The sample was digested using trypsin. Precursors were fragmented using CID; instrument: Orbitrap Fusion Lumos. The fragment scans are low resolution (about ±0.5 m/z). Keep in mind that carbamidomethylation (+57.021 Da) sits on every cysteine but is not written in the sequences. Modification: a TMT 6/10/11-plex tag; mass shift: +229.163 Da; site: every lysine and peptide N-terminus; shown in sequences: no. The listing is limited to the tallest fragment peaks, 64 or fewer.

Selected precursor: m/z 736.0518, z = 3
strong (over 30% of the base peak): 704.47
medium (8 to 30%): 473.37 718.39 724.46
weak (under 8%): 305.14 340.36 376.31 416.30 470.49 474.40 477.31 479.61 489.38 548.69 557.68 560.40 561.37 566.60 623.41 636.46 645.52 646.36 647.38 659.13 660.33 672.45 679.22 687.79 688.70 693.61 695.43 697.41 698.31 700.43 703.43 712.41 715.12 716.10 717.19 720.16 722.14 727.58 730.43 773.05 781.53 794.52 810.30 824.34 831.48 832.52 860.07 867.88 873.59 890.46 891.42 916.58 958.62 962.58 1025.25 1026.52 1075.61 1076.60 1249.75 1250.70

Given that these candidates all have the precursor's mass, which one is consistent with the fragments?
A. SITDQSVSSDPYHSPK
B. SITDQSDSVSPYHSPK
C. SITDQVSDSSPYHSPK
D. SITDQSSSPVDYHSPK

Best fit: C
Matched b and y ions per candidate: 12 for A, 11 for B, 15 for C and 9 for D.

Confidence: confident
Ions assigned: y1 376.31, y2 473.37, y2 isotope 474.40, y3 560.40, y3 isotope 561.37, b4 646.36, b4 isotope 647.38, y4 697.41, b6 873.59, b8 1075.61, b10 1249.75